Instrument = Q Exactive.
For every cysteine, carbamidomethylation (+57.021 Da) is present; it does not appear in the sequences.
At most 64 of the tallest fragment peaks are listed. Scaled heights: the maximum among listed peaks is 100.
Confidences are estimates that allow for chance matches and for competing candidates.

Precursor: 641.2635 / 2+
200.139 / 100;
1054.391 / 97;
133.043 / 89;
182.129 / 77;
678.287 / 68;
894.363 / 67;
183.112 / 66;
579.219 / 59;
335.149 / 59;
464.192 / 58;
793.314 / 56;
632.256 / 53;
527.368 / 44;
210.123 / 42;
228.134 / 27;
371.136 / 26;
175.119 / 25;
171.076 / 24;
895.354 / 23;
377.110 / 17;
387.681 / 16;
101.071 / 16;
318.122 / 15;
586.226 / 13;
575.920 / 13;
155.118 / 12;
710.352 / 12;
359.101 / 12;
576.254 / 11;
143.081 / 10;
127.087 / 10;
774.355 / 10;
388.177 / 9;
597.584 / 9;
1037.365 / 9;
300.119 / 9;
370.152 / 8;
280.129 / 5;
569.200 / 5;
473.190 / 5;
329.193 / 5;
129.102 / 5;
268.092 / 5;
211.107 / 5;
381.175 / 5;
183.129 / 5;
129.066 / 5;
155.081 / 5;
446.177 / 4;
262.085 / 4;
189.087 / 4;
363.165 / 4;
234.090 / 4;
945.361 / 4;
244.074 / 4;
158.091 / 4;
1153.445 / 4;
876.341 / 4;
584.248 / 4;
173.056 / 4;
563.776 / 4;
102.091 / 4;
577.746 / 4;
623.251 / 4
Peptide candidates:
1. QVCTDVDECR [secure, 99%]
Measured neutral mass: 1280.512 Da
Residues whose order the peaks leave open: Q1-V2
Peak labels:
200.139 / 100 a2;
1054.391 / 97 y8;
133.043 / 89 imm(C(cam));
182.129 / 77 ?;
678.287 / 68 y5;
894.363 / 67 y7;
183.112 / 66 ?;
579.219 / 59 y4;
335.149 / 59 y2;
464.192 / 58 y3;
793.314 / 56 y6;
632.256 / 53 p-H2O(2+);
527.368 / 44 ?;
210.123 / 42 b2-H2O;
228.134 / 27 b2;
371.136 / 26 b3-NH3;
175.119 / 25 y1;
171.076 / 24 ?;
895.354 / 23 y7 M+1;
377.110 / 17 internal CTD;
387.681 / 16 ?;
101.071 / 16 a1;
318.122 / 15 y2-NH3;
586.226 / 13 b5-H2O;
575.920 / 13 ?;
155.118 / 12 ?;
710.352 / 12 ?;
359.101 / 12 internal CTD-H2O;
576.254 / 11 ?;
143.081 / 10 ?;
127.087 / 10 ?;
774.355 / 10 ?;
388.177 / 9 ?;
597.584 / 9 ?;
1037.365 / 9 y8-NH3;
300.119 / 9 ?;
370.152 / 8 b3-H2O;
280.129 / 5 ?;
569.200 / 5 ?;
473.190 / 5 ?;
329.193 / 5 ?;
129.102 / 5 ?;
268.092 / 5 ?;
211.107 / 5 b2-NH3;
381.175 / 5 ?;
183.129 / 5 ?;
129.066 / 5 ?;
155.081 / 5 ?;
446.177 / 4 y3-H2O;
262.085 / 4 internal CT;
189.087 / 4 ?;
363.165 / 4 ?;
234.090 / 4 internal CT-CO;
945.361 / 4 ?;
244.074 / 4 internal CT-H2O;
158.091 / 4 y1-NH3;
1153.445 / 4 ?;
876.341 / 4 ?;
584.248 / 4 ?;
173.056 / 4 ?;
563.776 / 4 ?;
102.091 / 4 ?;
577.746 / 4 ?;
623.251 / 4 ?